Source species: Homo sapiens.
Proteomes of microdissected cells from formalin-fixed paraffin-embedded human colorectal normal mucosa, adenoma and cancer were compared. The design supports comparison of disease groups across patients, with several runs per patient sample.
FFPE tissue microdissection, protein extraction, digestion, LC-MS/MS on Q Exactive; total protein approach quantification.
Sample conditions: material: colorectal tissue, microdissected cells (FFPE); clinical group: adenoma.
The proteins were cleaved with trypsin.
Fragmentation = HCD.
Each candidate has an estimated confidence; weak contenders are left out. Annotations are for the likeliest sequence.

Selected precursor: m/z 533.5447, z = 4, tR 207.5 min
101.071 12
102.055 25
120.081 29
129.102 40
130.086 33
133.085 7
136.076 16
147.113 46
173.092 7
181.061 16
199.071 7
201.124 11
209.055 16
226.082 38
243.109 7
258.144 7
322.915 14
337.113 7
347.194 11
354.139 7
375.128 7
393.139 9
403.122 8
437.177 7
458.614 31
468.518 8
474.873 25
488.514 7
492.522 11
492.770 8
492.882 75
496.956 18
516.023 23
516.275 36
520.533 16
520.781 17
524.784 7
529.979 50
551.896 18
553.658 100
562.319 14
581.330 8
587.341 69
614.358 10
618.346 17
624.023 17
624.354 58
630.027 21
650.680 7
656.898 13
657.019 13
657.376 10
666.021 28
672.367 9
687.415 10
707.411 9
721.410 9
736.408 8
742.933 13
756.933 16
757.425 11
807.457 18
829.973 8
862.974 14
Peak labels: y1 +K 147.11 | y3 +AE 347.19 | y11^2 687.42 | y11^3 458.61 | y12^3 +D 496.96 | y13^3 +V 529.98 | y14^3 +A 553.66 | y15^3 +T 587.34 | y16^3 +Q 630.03 | y1-H2O 129.10 | y1-NH3 130.09 | y2-H2O 258.14 | b2-H2O 226.08 | b3-H2O 354.14 | a1 102.06 | int(TA) 173.09 | int(NQ) 243.11 | imm Q 101.07 | imm F 120.08
Best candidate: ENQTAVDVFRRIILEAEK, 90%
Elemental formula: C93H155N27O30 | Theoretical neutral mass: 2130.1433 Da | Share of listed intensity explained: 45% | Measured neutral mass: 2130.150 Da | Order not shown by the fragments: E1-N2, V8-E15, A16-E17